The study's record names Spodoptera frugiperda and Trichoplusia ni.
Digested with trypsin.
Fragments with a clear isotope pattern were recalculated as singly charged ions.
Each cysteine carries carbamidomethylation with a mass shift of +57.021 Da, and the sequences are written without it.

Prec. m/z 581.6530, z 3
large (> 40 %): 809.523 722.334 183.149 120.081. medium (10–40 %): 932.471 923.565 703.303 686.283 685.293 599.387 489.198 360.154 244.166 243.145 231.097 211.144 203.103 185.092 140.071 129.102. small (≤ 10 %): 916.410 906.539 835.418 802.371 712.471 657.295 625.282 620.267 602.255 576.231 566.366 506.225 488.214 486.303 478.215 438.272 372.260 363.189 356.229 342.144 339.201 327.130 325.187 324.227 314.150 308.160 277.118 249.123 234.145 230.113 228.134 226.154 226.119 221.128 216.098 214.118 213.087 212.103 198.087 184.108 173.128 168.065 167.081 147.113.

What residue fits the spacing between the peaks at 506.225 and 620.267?
The match is asparagine (N): gap 114.042, residue mass 114.043.

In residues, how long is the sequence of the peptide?
Length: 15 residues.

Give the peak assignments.
120.081  F immonium
129.102  y1-18
147.113  y1
212.103  b2-18
213.087  b2-17
226.154  y2-18
230.113  b2
244.166  y2
324.227  internal PIL
325.187  internal NPI
356.229  internal LNK
360.154  b3-17
372.260  y3
438.272  internal NPIL
486.303  y4
488.214  b4-18
489.198  b4-17
506.225  b4
566.366  internal PILNK
599.387  y5
602.255  b5-18
620.267  b5
703.303  b6-18
712.471  y6
802.371  b7-18
809.523  y7
906.539  y8-17
916.410  b8-18
923.565  y8

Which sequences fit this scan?
QTFENTVNPILNKPK [0.99]